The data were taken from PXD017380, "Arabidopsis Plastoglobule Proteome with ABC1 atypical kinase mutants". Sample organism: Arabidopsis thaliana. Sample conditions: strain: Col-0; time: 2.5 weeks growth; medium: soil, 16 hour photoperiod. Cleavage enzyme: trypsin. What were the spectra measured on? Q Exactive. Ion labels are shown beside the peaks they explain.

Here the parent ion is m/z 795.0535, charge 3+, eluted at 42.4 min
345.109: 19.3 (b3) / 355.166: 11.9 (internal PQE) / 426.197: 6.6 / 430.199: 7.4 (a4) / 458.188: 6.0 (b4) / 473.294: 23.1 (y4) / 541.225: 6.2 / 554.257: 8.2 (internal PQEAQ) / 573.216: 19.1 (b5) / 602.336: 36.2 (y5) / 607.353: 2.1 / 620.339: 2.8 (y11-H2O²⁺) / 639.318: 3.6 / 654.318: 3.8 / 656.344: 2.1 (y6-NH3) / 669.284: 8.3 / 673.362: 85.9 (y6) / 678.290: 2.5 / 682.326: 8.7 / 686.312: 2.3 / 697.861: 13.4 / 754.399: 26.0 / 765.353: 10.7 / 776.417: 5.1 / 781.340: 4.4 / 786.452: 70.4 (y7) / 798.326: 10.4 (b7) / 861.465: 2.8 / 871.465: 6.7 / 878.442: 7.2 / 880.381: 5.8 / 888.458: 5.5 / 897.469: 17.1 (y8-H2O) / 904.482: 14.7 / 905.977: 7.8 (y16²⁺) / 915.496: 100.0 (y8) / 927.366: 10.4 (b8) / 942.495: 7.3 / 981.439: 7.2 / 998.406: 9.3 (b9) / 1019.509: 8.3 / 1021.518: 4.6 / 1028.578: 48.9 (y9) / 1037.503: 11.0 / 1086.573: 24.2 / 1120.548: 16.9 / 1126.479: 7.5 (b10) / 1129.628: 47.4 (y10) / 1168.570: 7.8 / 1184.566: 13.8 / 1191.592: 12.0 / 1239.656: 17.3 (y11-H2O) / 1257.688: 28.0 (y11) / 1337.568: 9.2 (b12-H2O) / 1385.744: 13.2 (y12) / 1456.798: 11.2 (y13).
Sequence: NS[Formyl]DIDPQEAQQTLEIAEANLR (60%); else [Formyl]-NSDIDPQEAQQTLEIAEANLR (25%)
These differ only in where the modification sits.
Organism: Arabidopsis thaliana; Measured neutral mass: 2382.139 Da